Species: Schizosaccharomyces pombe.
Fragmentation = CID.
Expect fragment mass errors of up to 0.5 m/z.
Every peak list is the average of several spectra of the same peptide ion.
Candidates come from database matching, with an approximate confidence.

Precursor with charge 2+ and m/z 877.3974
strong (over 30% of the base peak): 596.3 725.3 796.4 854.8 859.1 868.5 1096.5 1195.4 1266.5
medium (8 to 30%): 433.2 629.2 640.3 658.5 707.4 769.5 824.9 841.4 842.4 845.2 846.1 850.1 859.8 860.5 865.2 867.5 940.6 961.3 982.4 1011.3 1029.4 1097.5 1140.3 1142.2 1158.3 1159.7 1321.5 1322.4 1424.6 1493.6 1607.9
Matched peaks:
433.2,y4
596.3,y5
725.3,y6
796.4,y7
867.5,y8
982.4,y9
1096.5,y10
1195.4,y11
1266.5,y12
1424.6,y14
769.5,y15++
658.5,b7
1029.4,b11
1158.3,b12
1321.5,b13
1493.6,b15
1607.9,b16
707.4,y6-H2O
824.9,y16-H2O++
640.3,b7-H2O
868.5,precursor-H2O++
1097.5,y10 M+1
1322.4,b13 M+1
ID: SEISAAVNDAAEYGDNK
Confidence: 99%
Modifications: none; Formula: C72H112N20O31; Calculated monoisotopic mass: 1752.7802 Da; Protein: Fork head protein homolog 2 (fkh2, O60129); Species: Schizosaccharomyces pombe